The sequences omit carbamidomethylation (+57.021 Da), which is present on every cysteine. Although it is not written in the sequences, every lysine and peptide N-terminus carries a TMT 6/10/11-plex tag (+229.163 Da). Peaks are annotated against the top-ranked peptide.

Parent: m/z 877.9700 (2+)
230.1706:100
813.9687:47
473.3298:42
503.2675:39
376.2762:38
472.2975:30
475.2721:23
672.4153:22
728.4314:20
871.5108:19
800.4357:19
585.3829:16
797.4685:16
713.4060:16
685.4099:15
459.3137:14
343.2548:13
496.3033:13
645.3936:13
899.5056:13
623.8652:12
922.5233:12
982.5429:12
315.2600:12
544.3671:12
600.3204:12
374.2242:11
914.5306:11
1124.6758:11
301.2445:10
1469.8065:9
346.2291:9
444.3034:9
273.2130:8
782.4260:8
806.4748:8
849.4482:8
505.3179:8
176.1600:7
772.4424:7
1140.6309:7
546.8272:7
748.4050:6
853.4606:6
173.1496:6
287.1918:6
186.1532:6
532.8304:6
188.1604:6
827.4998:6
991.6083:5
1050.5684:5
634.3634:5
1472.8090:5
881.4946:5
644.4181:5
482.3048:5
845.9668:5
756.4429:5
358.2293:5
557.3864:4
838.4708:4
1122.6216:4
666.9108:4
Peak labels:
y1 +K	376.2762
b1 +G	287.1918
b2 +S	374.2242
b3 +E	503.2675
b4 +P	600.3204
b5 +I	713.4060
b6 +S	800.4357
b7 +V	899.5056
y2-CH4SO	459.3137
y3-CH4SO	645.3936
b6-H2O	782.4260
b7-H2O	881.4946
b8-CH4SO	982.5429
a2	346.2291
a3	475.2721
a5	685.4099
a6	772.4424
a7	871.5108
prec-CH4SO^2	845.9668
cleaved tag	230.1706
Putative peptide: GSEPISVM(ox)WM(ox)K
How sure: 0.99
Runners-up: none close
PTMs: oxidation on M8 and oxidation on M10; Explained intensity: 45%; Bonds covered: 8 of 10; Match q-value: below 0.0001; Protein match: Titin (Ttn, A2ASS6); Position in protein: 4837-4847; Measured neutral mass: 1753.925 Da; Order not shown by the fragments: M8-M10

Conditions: organism=Mus musculus. The sample: material: skeletal muscle. The protease here was trypsin. Run on Q Exactive HF.